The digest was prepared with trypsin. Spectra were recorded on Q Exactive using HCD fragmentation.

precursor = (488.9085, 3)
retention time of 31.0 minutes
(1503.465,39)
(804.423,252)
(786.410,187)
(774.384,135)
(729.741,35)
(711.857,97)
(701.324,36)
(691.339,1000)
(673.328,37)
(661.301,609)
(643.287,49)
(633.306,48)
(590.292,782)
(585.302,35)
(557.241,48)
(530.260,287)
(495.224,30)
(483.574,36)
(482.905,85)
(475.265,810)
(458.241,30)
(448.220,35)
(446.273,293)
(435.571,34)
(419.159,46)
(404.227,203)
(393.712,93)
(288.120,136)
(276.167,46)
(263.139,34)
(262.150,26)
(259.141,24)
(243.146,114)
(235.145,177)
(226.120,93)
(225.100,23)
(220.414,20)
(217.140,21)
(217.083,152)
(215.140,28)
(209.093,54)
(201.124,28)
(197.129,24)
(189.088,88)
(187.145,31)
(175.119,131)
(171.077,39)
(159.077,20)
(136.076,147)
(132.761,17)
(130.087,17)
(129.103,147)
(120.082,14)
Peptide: NKSEAMLTDAQTR, probability 98%
PTMs: none; Monoisotopic mass: 1463.7038 Da; Precursor mass error: -0.1 ppm; Intensity explained: 79%; Neutral mass: 1463.704 Da
Ion assignments:
175.119  y1
276.167  y2
404.227  y3
475.265  y4
590.292  y5
691.339  y6
804.423  y7
243.146  b2
530.260  b5
661.301  b6
774.384  b7
259.141  y2-NH3
458.241  y4-NH3
673.328  y6-H2O
786.410  y7-H2O
393.712  y7-H2O++
226.120  b2-NH3
643.287  b6-H2O
633.306  a6
482.905  parent-H2O+++
187.145  internal LT-CO
189.088  internal SE-CO
197.129  internal LT-H2O
215.140  internal LT
217.083  internal SE
288.120  internal SEA
419.159  internal SEAM